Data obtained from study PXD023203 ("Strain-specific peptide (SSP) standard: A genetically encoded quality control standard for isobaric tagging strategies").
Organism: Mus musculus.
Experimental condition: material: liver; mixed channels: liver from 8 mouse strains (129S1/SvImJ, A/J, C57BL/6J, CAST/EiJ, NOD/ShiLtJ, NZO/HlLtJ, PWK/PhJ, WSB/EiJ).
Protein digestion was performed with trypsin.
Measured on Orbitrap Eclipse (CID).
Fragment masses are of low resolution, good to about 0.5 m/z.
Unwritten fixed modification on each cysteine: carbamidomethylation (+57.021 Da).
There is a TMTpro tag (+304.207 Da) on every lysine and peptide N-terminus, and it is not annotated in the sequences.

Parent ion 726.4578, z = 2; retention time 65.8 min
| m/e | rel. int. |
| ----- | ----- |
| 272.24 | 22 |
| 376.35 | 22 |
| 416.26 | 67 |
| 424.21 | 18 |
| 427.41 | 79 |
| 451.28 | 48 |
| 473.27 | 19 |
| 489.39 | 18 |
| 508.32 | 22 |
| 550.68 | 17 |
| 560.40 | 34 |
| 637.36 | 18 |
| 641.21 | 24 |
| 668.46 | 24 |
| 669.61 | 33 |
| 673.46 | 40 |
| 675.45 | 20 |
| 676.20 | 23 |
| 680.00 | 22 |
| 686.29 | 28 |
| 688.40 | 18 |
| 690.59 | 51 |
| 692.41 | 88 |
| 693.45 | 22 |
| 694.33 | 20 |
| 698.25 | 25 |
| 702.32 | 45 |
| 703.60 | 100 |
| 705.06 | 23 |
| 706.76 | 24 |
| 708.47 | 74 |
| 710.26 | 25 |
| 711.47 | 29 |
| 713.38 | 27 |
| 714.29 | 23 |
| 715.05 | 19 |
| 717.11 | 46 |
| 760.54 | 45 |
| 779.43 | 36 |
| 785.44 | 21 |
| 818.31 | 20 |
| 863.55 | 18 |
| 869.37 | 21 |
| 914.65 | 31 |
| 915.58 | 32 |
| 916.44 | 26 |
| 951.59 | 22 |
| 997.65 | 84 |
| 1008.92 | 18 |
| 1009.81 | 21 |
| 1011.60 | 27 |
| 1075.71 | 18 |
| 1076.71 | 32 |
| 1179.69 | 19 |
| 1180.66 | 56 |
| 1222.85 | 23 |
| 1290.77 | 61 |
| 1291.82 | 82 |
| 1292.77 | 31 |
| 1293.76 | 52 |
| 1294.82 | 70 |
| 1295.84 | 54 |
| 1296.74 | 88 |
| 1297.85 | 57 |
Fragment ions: 451.28: y1 +K, 692.41: y4 +PGS, 779.43: y5 +S, 1076.71: y8 +LAL, 376.35: b1 +A, 489.39: b2 +L, 560.40: b3 +A, 673.46: b4 +L, 760.54: b5 +S, 914.65: b7 +PG, 675.45: y4-NH3, 717.11: precursor-H2O++, 693.45: y4 M+1
Peptide call: ALALSPGSK
Assignment confidence: 99%
Precursor error: +0.4 ppm; Explained intensity: 21%; Bonds covered: 7 of 8; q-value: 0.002